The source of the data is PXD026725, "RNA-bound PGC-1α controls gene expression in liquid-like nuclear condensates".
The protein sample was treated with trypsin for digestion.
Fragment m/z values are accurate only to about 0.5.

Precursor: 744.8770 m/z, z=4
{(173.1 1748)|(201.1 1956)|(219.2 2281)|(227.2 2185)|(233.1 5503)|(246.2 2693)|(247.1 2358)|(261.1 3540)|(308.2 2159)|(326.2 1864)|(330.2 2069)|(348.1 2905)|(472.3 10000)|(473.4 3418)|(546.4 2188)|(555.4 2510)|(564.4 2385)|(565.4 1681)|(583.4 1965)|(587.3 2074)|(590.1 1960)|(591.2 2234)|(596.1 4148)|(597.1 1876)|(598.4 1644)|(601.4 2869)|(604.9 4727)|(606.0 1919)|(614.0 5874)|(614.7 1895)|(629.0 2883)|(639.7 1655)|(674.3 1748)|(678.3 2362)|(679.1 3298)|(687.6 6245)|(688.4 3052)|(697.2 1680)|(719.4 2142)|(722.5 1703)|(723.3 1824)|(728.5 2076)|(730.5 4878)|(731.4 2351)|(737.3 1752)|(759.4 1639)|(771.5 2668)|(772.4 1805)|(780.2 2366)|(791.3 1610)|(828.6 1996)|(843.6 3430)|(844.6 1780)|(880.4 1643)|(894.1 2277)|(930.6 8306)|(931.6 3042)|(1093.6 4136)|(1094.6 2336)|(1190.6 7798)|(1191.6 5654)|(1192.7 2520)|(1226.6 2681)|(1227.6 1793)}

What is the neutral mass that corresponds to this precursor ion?
The neutral mass is 2975.479 Da, from (m/z − 1.00728) × 4.

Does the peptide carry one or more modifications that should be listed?
None to report.

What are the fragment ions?
y4	472.3
y8	930.6
y10	1190.6
b13++	687.6
b12++	614.0
y10 13C	1191.6
y6	730.5
y10++	596.1
y9	1093.6
y7	843.6
y4 13C	473.4
y8 13C	931.6
b18+++	629.0
y5	601.4
y2	246.2
b12	1226.6
b15-H2O++	771.5
b11++	564.4
y6 13C	731.4
y9 13C	1094.6
b17++	894.1
b3	308.2
b16-H2O++	828.6
y5-H2O	583.4
b12 13C	1227.6
y7 13C	844.6

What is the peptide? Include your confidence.
VAHDSSKDSVTVFVSNLPYSIEEPEVK
Certainty: 99%

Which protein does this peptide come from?
Spliceosome associated factor 3, U4/U6 recycling protein (Sart3, Q9JLI8), residues 695 to 721.

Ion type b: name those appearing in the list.
b3, b11, b12, b13, b17 and b18.

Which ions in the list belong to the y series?
y2, y4, y5, y6, y7, y8, y9 and y10.